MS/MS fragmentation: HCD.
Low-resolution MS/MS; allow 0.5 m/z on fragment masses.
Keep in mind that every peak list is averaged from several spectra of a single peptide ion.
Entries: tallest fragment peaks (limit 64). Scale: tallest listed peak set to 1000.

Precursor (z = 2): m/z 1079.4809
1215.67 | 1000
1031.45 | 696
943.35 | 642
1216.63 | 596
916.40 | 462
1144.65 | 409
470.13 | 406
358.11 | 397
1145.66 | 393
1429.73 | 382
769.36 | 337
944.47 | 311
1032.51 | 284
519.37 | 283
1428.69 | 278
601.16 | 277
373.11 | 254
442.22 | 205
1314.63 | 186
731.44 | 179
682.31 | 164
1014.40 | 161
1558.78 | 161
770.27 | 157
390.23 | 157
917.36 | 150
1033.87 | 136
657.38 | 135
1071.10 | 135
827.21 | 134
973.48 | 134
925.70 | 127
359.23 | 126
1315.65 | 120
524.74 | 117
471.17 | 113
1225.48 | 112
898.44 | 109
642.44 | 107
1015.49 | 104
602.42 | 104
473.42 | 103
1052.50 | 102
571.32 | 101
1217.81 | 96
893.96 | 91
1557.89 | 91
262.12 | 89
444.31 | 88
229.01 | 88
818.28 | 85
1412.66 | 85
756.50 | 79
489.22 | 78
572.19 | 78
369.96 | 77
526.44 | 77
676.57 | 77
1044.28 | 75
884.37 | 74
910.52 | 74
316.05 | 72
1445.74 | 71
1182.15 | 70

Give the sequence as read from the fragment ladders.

From precursor m/z 1079.4809 and charge 2+, the neutral mass comes to 2156.947 Da.

y-ion ladder, read starting at the C-terminus, from H2O plus a proton (19.018):
y2 262.12: +243.10 = a gap that may be D + K/Q, or E + N, or G + W, or R + S (this step gives no order)
y3 390.23: +128.11 = K/Q
y4 519.37: +129.14 = E
y5 682.31: +162.94 = Y
y6 769.36: +87.05 = S
y7 916.40: +147.04 = F
y8 1031.45: +115.05 = D
y9 1144.65: +113.20 = L/I
y10 1215.67: +71.02 = A
y11 1314.63: +98.96 = V
y12 1428.69: +114.06 = N
Interval from the last y ion to the full peptide (MH+): 729.26 = a gap, left open

b series, reading in from the N-terminus, initial value a proton (1.007):
b 373.11: +372.10 = a mass that would fit W + W
b 470.13: +97.02 = P
b 601.16: +131.03 = M
b 943.35: +342.19 = a gap that may be R + W (this step gives no order)
b 1014.40: +71.05 = A

Across the two ladders, b 601.16 to the complement of y 1428.69: 129.11 = E

Result: [372.10 Da]PMENVALDFSYE(K/Q)[243.10 Da], incomplete where a mass is shown. Any L could be I.

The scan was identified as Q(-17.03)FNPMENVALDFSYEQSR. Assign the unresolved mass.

372.10 = Q(-17.03)FN (calculated 372.143)
243.10 = SR (calculated 243.133)
The whole peptide comes to 2156.947 Da, against 2156.947 measured.

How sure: very strong
Peak annotations:
1215.67  y10
1031.45  y8
943.35  b8
1216.63  y10 M+1
916.40  y7
1144.65  y9
470.13  b4
769.36  y6
944.47  b8 M+1
1032.51  y8 M+1
519.37  y4
1428.69  y12
601.16  b5
373.11  b3
442.22  a4
1314.63  y11
682.31  y5
1014.40  b9
770.27  y6 M+1
390.23  y3
917.36  y7 M+1
827.21  b7-NH3
1315.65  y11 M+1
471.17  b4 M+1
1225.48  b11-NH3
898.44  y7-H2O
1015.49  b9 M+1
262.12  y2
884.37  y15-H2O++